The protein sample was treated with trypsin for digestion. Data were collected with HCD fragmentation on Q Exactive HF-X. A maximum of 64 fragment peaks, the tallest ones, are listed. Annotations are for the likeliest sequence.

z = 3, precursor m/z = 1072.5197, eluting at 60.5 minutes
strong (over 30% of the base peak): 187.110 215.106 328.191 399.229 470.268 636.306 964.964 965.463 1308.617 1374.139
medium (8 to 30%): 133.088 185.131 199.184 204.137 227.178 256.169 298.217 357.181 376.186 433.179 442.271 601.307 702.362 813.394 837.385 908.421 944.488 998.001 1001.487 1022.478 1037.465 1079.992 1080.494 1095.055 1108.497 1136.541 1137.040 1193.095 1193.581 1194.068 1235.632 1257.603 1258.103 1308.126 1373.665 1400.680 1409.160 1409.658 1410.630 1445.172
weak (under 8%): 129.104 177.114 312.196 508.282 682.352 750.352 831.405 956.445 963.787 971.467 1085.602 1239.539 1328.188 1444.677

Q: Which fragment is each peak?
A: 204.137 y2 +GK, 376.186 y4 +GD, 636.306 y6 +PY, 750.352 y7 +N, 837.385 y8 +S, 908.421 y9 +A, 1037.465 y10 +E, 1108.497 y11 +A, 1239.539 y12 +M, 964.964 y18++, 1022.478 y19++ +D, 1079.992 y20++ +D, 1136.541 y21++ +L, 1257.603 y23++ +EL, 1308.126 y24++ +T, 1409.160 y26++ +AM, 1444.677 y27++ +A, 215.106 b2 +DV, 328.191 b3 +L, 399.229 b4 +A, 470.268 b5 +A, 601.307 b6 +M, 702.362 b7 +T, 831.405 b8 +E, 944.488 b9 +L, 129.104 y1-H2O, 956.445 y18-NH3++, 813.394 b8-H2O, 187.110 a2, 442.271 a5, 185.131 internal LA, 199.184 internal LL-CO, 227.178 internal LL, 256.169 internal LAA, 433.179 internal AMTE, 965.463 y18++ isotope, 1080.494 y20++ isotope, 1137.040 y21++ isotope, 1258.103 y23++ isotope, 1308.617 y24++ isotope, 1409.658 y26++ isotope, 1445.172 y27++ isotope

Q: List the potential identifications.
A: DVLAAMTELLDDPKAHQQMAEASNPYGDGK
Posterior probability: 0.99

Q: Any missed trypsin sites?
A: 1 found, after K14.

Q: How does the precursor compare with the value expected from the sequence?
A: With a calculated m/z of 1072.5043, the error comes to +14.4 ppm.